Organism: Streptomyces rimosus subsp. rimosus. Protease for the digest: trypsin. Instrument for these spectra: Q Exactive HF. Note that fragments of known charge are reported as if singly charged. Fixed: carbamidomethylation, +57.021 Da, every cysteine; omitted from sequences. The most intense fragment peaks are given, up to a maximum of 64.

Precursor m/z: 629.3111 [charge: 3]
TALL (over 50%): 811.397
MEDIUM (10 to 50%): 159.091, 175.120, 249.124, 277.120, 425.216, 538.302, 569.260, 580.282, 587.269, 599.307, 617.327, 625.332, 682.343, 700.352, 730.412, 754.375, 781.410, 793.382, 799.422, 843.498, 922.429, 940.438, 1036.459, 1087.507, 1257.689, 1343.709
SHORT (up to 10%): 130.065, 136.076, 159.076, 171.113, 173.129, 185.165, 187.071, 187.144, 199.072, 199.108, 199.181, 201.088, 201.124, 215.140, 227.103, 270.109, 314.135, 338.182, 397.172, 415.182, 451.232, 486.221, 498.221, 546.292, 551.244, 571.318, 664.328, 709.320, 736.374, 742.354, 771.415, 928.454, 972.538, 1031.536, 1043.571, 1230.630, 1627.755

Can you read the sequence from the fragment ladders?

Charge 3+ and m/z 629.3111 put the neutral mass of the precursor at 1884.911 Da.

Reading the y ions from the C-terminus, with water plus a proton (19.018) as the start:
y1 175.120: +156.102 = R
y2 338.182: +163.062 = Y
y3 425.216: +87.034 = S
y4 538.302: +113.086 = L/I
y5 625.332: +87.030 = S
y6 754.375: +129.043 = E
y7 811.397: +57.022 = G
y8 940.438: +129.041 = E
y9 1087.507: +147.069 = F
What is left from the last y ion to MH+: 798.41 = unidentified residues

b fragments, read from the N-terminus, starting with one proton (1.007):
b2 199.108: +198.101 = a gap that may be P + T (this step gives no order)
b4 415.182: +216.074 = a gap that may be D + T, or E + S (this step gives no order)
b6 587.269: +172.087 = a gap that may be A + T (this step gives no order)
b7 700.352: +113.083 = L/I
b8 799.422: +99.070 = V

Putting the steps together: <198.101><216.074><172.087>LVFEGESLSYR. This is not a full sequence. L = Leu or Ile.

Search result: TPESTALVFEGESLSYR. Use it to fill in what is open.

The gap of 198.101 is TP, calculated 198.100.
The gap of 216.074 is ES, calculated 216.075.
The gap of 172.087 is TA, calculated 172.085.
Total: 1884.911 Da calculated, 1884.911 Da from the precursor.

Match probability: 99%
Explained peaks: immonium Y (136.076) | int EG-CO (159.076) | a2 (171.113) | int SL-CO (173.129) | y1 (175.120) | int EG (187.071) | b2 (199.108) | int SL (201.124) | int PE (227.103) | int FE-CO (249.124) | int FE (277.120) | int PES (314.135) | y2 (338.182) | b4-H2O (397.172) | b4 (415.182) | y3 (425.216) | int PESTA (486.221) | b5-H2O (498.221) | y4 (538.302) | b6-H2O (569.260) | b6 (587.269) | int PESTAL (599.307) | y5 (625.332) | b7-H2O (682.343) | b7 (700.352) | y13 2+ (736.374) | y6 (754.375) | b8-H2O (781.410) | y7-H2O (793.382) | b8 (799.422) | y7 (811.397) | y8-H2O (922.429) | y8 (940.438) | y9 (1087.507)